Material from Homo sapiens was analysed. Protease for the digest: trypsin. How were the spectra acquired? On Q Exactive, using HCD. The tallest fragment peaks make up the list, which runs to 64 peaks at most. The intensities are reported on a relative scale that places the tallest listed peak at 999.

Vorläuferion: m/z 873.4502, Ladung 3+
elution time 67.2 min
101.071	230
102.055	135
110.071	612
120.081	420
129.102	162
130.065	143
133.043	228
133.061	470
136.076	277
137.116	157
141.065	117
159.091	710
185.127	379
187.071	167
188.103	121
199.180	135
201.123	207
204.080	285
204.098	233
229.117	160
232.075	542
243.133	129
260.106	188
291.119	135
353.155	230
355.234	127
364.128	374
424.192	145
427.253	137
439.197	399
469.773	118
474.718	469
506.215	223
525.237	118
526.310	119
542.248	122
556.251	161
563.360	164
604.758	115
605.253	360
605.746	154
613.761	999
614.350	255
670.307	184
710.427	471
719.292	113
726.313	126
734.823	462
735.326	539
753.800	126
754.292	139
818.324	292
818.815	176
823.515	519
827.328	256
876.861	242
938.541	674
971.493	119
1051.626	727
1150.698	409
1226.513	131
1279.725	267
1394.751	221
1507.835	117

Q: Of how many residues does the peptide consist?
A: It has 22 residues.

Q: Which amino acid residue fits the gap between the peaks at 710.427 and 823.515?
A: The interval measures 113.088 and matches leucine or isoleucine (L/I), residue mass 113.084.

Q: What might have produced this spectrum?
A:
#1 NTHATTHNAYDLEVIDIFK(+8)IER(+10)	high, 99%

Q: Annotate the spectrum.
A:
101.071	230 none
102.055	135 imm E
110.071	612 imm H
120.081	420 imm F
129.102	162 none
130.065	143 none
133.043	228 none
133.061	470 none
136.076	277 imm Y
137.116	157 none
141.065	117 none
159.091	710 none
185.127	379 y1
187.071	167 none
188.103	121 a2
199.180	135 none
201.123	207 int. DL-CO
204.080	285 none
204.098	233 none
229.117	160 int. DL
232.075	542 none
243.133	129 int. LE
260.106	188 none
291.119	135 none
353.155	230 b3
355.234	127 none
364.128	374 none
424.192	145 b4
427.253	137 y3
439.197	399 b8++
469.773	118 y7++
474.718	469 b9++
506.215	223 none
525.237	118 b5
526.310	119 y8++
542.248	122 none
556.251	161 b10++
563.360	164 y4
604.758	115 b11-H2O++
605.253	360 b11-NH3++
605.746	154 none
613.761	999 b11++
614.350	255 none
670.307	184 b12++
710.427	471 y5
719.292	113 none
726.313	126 b13-NH3++
734.823	462 b13++
735.326	539 b13++ isotope
753.800	126 none
754.292	139 none
818.324	292 none
818.815	176 none
823.515	519 y6
827.328	256 none
876.861	242 none
938.541	674 y7
971.493	119 none
1051.626	727 y8
1150.698	409 y9
1226.513	131 b11
1279.725	267 y10
1394.751	221 none
1507.835	117 y12

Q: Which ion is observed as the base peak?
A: Peak m/z 613.761 -> b11++: the first 11 residues (NTHATTHNAYD), charge 2+.

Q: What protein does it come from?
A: Poly [ADP-ribose] polymerase 1 (PARP1, P09874), residues 820 to 841.